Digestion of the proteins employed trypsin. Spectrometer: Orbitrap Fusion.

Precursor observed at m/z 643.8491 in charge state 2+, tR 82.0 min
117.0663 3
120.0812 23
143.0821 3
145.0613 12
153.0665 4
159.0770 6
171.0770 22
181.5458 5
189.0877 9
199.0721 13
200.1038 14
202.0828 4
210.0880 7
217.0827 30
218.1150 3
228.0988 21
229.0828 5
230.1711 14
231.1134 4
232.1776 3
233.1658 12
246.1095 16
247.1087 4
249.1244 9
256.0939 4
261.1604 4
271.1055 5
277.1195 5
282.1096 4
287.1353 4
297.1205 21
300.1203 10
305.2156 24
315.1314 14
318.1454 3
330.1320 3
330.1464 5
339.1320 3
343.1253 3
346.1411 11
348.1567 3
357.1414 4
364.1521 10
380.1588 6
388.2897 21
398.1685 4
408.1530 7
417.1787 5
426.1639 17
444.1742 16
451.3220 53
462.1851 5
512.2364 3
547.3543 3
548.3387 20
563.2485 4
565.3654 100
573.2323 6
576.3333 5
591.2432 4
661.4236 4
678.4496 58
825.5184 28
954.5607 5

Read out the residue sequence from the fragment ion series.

Neutral precursor mass: 1285.684 Da, from m/z 643.8491 at charge 2+.

The y ladder begins at 19.018 (water plus a proton) and is read from the C-terminus:
y1 451.3220: +432.3042 = K(+304.21)
y2 565.3654: +114.0434 = N
y3 678.4496: +113.0842 = L/I
y4 825.5184: +147.0688 = F
y5 954.5607: +129.0423 = E
From the final y ion to the full peptide (MH+): 332.13 = a gap, not read here

Starting from a proton (1.007), the b series reads from the N-terminus:
b2 145.0613: +144.0540 = a gap, perhaps G + S
b3 246.1095: +101.0482 = T
b5 462.1851: +216.0756 = a gap, perhaps C + L/I, or D + T, or E + S

The complement of y 954.5607 lies 87.03 from b 246.1095: S

What the steps support is [144.0540]TSEFLNK[+304.2071]; they leave the rest open. L is written for L/I.

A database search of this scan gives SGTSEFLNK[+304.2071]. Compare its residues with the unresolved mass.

144.0540 = SG (calculated 144.053)
The peptide's calculated mass is 1285.684 Da.

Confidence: 0.99
Annotation:
117.0663	a2
120.0812	F immonium
145.0613	b2
159.0770	internal GT
171.0770	internal TS-H2O
189.0877	internal TS
199.0721	internal SE-H2O
217.0827	internal SE
218.1150	a3
228.0988	b3-H2O
233.1658	internal FL-CO
246.1095	b3
249.1244	internal EF-CO
261.1604	internal FL
277.1195	internal EF
305.2156	whole tag
315.1314	b4-H2O
346.1411	internal SEF-H2O
364.1521	internal SEF
444.1742	b5-H2O
451.3220	y1
462.1851	b5
547.3543	y2-H2O
548.3387	y2-NH3
565.3654	y2
591.2432	b6-H2O
661.4236	y3-NH3
678.4496	y3
825.5184	y4
954.5607	y5